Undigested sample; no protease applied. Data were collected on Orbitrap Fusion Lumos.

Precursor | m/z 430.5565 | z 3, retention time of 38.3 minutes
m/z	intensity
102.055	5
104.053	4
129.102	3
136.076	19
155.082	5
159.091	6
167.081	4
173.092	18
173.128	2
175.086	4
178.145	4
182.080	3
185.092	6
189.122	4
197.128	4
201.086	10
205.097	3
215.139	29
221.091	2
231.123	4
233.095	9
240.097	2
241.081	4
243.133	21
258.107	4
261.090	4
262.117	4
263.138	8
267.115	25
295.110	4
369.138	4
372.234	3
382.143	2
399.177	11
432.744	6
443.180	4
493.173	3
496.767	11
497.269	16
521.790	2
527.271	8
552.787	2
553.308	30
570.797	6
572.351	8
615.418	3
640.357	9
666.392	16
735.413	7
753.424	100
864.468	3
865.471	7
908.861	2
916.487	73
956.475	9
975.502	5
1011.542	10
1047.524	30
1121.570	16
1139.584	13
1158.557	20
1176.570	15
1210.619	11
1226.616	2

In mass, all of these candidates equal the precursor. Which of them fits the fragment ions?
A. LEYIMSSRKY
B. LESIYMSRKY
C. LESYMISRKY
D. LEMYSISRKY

LEMYSISRKY, candidate D. The b and y ion matches total 5 for A, 5 for B, 6 for C and 8 for D.

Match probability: 99%
Ion assignments: 182.08 (y1); 553.31 (y4); 666.39 (y5); 753.42 (y6); 916.49 (y7); 1047.52 (y8); 1176.57 (y9); 243.13 (b2); 735.41 (y6-H2O); 1158.56 (y9-H2O); 215.14 (a2); 233.10 (int(EM-CO)); 261.09 (int(EM)); 267.12 (int(MY-CO)); 295.11 (int(MY)); 372.23 (int(SRK)); 382.14 (int(MYS)); 102.06 (Imm-E); 104.05 (Imm-M); 136.08 (Imm-Y)